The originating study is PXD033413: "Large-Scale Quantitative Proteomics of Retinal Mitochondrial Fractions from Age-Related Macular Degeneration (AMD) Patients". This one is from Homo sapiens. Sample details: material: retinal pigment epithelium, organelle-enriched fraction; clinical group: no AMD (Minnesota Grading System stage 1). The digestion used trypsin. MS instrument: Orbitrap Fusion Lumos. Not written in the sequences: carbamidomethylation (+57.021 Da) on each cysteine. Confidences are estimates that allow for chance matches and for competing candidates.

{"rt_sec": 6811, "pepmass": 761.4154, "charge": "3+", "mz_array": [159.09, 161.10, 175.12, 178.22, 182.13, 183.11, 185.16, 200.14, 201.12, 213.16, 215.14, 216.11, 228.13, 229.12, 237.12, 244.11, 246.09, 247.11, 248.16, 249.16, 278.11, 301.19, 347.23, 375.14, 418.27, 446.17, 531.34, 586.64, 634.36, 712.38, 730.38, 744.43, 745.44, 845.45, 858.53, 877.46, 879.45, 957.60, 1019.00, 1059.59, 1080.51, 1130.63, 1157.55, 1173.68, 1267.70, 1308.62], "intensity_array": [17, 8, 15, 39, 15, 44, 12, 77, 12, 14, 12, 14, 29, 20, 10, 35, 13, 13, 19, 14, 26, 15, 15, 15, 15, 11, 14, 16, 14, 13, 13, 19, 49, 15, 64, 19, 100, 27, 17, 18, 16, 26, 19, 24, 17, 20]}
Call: QVPVHSVFSQSEVIDVIAVTK (probable)
Mods: none
Molecular formula: C103H168N26O32
Monoisotopic mass: 2281.2318 Da
Matched intensity: 38%
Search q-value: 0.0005
From protein: Ribosomal protein uL3-like (RPL3L, Q92901)
Protein positions: 204-224
Precursor neutral mass: 2281.224 Da
What each peak is:
200.14	a2
201.12	y4-NH3^2
228.13	b2
248.16	y2
347.23	y3
418.27	y4
531.34	y5
730.38	b7-NH3
745.44	y7
858.53	y8
877.46	b8-NH3
957.60	y9
1173.68	y11
1308.62	b12-NH3